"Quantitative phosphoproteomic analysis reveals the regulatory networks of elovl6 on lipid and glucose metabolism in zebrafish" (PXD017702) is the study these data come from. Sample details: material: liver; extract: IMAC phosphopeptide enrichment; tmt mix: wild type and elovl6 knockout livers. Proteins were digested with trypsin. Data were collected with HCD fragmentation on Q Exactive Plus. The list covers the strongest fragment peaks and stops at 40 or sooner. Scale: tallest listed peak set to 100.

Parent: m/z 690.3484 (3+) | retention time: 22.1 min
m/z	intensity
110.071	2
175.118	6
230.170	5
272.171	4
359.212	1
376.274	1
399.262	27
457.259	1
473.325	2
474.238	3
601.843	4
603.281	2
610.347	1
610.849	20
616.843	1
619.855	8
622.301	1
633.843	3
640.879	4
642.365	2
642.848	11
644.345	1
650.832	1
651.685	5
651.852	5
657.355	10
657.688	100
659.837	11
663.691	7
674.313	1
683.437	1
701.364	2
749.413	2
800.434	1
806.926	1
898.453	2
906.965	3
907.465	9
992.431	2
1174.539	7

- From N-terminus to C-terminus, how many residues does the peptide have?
  The peptide is 15 residues long.

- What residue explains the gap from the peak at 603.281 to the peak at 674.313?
  The residue matching the gap of 71.032 is alanine (A), residue mass 71.037.

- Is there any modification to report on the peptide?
  Yes. To be listed: a TMT 6/10/11-plex tag on the N-terminus, phosphorylation on S10 and a TMT 6/10/11-plex tag on K14.

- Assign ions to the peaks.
  - y1, 175.118
- y5^2+, 399.262
- b1, 359.212
- b2, 474.238
- b3, 603.281
- b4, 674.313
- b8, 992.431
- y4-17, 683.437
- y13-98^2+, 749.413
- y14-98^2+, 806.926
- b10-98, 1174.539
- prec-98^3+, 657.688
- tag ion, 230.170

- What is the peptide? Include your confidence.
  [+229.1629]-EDEASSGSLS[+79.9663]PPAK[+229.1629]R [95%]

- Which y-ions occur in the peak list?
  y1 and y5.

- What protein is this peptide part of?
  Propionate--CoA ligase (acss2, F1QAA7), residues 239 to 253.